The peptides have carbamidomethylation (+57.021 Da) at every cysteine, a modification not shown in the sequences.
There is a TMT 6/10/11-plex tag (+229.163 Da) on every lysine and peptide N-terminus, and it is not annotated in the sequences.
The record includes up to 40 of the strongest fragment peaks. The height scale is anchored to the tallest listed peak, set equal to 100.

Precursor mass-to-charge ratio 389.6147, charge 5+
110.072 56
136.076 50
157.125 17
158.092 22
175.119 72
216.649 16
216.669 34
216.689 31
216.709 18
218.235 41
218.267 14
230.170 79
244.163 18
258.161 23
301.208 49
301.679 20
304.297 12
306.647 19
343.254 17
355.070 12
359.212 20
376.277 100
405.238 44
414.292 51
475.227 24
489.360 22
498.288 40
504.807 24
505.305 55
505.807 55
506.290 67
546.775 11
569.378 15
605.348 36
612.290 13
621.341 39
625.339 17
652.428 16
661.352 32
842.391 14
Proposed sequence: ALVTTHHLMVHGNER, 0.99
Elemental formula: C81[13C]4H139N26[15N]O23S
Calculated monoisotopic mass: 1943.0362 Da
Precursor mass error: +0.5 ppm
Backbone bonds with an ion: 7 of 14
From protein: Clathrin coat assembly protein AP180 (Snap91, Q05140)
Protein positions: 78-92
Precursor neutral mass: 1943.037 Da
Residues whose order the peaks leave open: V3-H6, H7-L8, M9-V10, G12-E14
Fragment matches:
  110.072 imm H
  158.092 y1-NH3+
  175.119 y1+
  230.170 cleaved tag
  301.208 b1+
  306.647 y5++
  414.292 b2+
  475.227 y4+
  546.775 y9++
  612.290 y5+
  842.391 y7+

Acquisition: Organism of origin: Rattus norvegicus. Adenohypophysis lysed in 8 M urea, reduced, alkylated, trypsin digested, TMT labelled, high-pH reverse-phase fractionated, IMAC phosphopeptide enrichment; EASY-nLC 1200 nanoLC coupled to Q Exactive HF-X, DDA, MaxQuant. Sample conditions: material: adenohypophysis; multiplexed conditions: negative control and GnRH (gonadorelin) treated. Protease for the digest: trypsin. For these spectra the fragmentation method was HCD.